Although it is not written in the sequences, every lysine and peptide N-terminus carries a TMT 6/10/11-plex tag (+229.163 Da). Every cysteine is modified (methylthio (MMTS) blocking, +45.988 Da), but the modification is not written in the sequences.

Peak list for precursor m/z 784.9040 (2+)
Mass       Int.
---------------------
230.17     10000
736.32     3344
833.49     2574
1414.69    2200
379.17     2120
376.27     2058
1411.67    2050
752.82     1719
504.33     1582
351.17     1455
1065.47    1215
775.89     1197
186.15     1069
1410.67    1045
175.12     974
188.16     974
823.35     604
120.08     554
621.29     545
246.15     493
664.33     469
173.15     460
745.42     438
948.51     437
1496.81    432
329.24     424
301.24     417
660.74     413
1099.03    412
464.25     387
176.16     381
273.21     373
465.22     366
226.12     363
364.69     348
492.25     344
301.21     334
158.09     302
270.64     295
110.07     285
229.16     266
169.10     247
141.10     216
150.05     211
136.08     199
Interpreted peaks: 230.17 = cleaved tag, 351.17 = a1, 376.27 = y1, 379.17 = b1, 464.25 = a2, 492.25 = b2, 504.33 = y2, 621.29 = b3, 736.32 = b4, 775.89 = precursor-18(2+), 823.35 = b5, 833.49 = y5, 948.51 = y6, 1065.47 = b7
Possible peptides: {"CLEDSLEQK": "almost certain"}
Mods: only the fixed ones
Monoisotopic mass: 1567.7992 Da
Bonds covered: 7 of 8
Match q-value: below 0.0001
Protein match: Reticulon-4 (Rtn4, Q9JK11)
Location: 403-411
Taxon: Rattus norvegicus

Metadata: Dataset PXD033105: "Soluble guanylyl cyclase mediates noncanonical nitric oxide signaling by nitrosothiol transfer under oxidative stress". Species in the dataset: Mus musculus and Rattus norvegicus. Proteins were cut into peptides with trypsin. Acquisition was done on Q Exactive HF.